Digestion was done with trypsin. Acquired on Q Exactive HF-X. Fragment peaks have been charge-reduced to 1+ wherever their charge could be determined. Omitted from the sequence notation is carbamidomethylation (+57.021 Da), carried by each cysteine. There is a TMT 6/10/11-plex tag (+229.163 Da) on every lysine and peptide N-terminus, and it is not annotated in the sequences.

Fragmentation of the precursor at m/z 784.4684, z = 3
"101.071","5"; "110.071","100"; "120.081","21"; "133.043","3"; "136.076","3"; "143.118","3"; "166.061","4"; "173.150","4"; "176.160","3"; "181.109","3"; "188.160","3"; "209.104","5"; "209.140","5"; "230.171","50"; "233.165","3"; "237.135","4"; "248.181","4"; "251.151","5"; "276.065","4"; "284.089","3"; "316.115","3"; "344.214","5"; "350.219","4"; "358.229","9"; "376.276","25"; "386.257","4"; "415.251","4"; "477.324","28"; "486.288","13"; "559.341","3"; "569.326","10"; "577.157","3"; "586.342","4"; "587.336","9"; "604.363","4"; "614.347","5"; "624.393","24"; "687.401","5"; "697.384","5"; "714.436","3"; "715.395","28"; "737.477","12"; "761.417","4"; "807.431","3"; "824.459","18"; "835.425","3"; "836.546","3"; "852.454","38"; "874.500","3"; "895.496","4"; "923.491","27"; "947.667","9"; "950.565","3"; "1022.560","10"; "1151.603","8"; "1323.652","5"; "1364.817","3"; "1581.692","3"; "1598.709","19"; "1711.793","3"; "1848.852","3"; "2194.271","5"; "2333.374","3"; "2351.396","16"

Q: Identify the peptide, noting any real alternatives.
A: {"NAAQFLLSTNDKTIK": "98%"}

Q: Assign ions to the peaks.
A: 101.071 imm. Q; 120.081 imm. F; 230.171 tag ion; 344.214 b1; 376.276 y1; 415.251 b2; 486.288 b3; 614.347 b4; 761.417 b5; 874.500 b6; 947.667 y4; 1364.817 y8; 2351.396 p

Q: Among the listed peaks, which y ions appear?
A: y1, y4 and y8.

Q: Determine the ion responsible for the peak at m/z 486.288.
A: Ion: b3. m/z: 486.288. Corresponds to the first 3 residues (NAA), charge 1+.